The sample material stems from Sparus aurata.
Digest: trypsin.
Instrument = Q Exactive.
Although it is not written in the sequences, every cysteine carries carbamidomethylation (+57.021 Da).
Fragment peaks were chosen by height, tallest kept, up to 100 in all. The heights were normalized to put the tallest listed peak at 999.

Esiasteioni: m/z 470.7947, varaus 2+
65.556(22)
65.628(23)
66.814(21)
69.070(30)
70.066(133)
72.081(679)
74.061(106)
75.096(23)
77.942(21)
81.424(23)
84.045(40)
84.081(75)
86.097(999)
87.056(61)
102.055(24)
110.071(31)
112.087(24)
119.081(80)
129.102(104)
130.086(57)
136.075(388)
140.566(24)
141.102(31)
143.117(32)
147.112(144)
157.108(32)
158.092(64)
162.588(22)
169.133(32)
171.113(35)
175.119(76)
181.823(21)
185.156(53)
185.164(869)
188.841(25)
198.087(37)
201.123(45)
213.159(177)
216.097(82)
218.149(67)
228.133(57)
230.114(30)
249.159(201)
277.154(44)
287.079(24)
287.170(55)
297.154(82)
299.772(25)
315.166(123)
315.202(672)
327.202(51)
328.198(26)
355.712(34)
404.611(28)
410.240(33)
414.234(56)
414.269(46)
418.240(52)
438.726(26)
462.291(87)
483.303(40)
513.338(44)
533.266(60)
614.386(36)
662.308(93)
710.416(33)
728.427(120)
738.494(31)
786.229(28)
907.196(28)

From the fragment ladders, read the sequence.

With a charge of 2+, the precursor at m/z 470.7947 amounts to 939.575 Da as a neutral molecule.

We read the y series from the C-terminus, starting from water plus a proton (19.018):
y1 147.112: +128.094 = K
y2 218.149: +71.037 = A
y3 315.202: +97.053 = P
y4 414.269: +99.067 = V
y5 513.338: +99.069 = V
y6 614.386: +101.048 = T
y7 728.427: +114.041 = N
From the end of the y ladder to the whole peptide (MH+): 212.16 = a mass that would fit L/I + V

b series, N-terminal residue first, counted from a proton (1.007):
b2 213.159: +212.152 = a mass that would fit L/I + V
b3 327.202: +114.043 = N

Together the steps give [212.152 Da]NTVVPAK, with each open stretch written as its mass.

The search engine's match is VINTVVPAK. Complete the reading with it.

- VI: calculated 212.152, observed 212.152
Whole peptide: calculated 939.575 Da, measured 939.575.

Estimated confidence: 99%
Assignments: 147.11 [y1] | 218.15 [y2] | 315.20 [y3] | 414.27 [y4] | 513.34 [y5] | 614.39 [y6] | 728.43 [y7] | 213.16 [b2] | 327.20 [b3] | 129.10 [y1-H2O] | 130.09 [y1-NH3] | 201.12 [y2-NH3] | 710.42 [y7-H2O] | 355.71 [y7-H2O++] | 410.24 [b4-H2O] | 185.16 [a2] | 198.09 [int(NT-H2O)] | 216.10 [int(NT)] | 228.13 [int(IN)] | 297.15 [int(NTV-H2O)] | 315.17 [int(NTV)] | 414.23 [int(NTVV)] | 70.07 [imm. P] | 72.08 [imm. V] | 74.06 [imm. T] | 84.08 [imm. K-NH3] | 86.10 [imm. L/I] | 87.06 [imm. N]